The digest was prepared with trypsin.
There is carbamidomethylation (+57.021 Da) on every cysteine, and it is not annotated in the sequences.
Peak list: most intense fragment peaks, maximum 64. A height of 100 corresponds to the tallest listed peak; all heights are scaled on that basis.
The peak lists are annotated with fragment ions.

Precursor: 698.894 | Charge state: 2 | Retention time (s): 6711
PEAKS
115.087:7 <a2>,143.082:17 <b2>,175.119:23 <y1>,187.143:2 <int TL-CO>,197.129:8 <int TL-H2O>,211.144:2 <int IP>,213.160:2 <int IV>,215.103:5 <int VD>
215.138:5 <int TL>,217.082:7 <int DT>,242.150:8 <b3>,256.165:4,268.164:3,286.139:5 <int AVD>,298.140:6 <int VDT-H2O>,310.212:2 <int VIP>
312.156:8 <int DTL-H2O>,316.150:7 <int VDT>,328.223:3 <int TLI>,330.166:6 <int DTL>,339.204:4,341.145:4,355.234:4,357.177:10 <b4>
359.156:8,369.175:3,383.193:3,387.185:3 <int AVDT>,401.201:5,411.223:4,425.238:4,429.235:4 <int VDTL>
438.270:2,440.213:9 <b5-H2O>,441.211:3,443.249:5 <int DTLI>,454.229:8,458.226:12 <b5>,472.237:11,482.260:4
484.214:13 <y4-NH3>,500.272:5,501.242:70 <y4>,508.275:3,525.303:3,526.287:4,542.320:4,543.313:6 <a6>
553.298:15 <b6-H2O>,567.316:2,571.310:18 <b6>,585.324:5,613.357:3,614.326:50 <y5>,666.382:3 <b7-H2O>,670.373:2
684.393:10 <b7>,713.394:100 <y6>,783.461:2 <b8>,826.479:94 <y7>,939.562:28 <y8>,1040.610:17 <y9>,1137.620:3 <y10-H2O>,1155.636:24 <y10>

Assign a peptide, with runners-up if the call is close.
AAVDTLIVIPNDR
Posterior probability: 99%
Also possible: nothing close

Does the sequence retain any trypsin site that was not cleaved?
No.

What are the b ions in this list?
b2, b3, b4, b5, b6, b7 and b8.

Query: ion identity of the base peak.
The ion y6 accounts for m/z 713.394: the last 6 residues (VIPNDR), charge 1+.

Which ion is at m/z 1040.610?
m/z 1040.610: y9, the last 9 residues (TLIVIPNDR), charge 1+.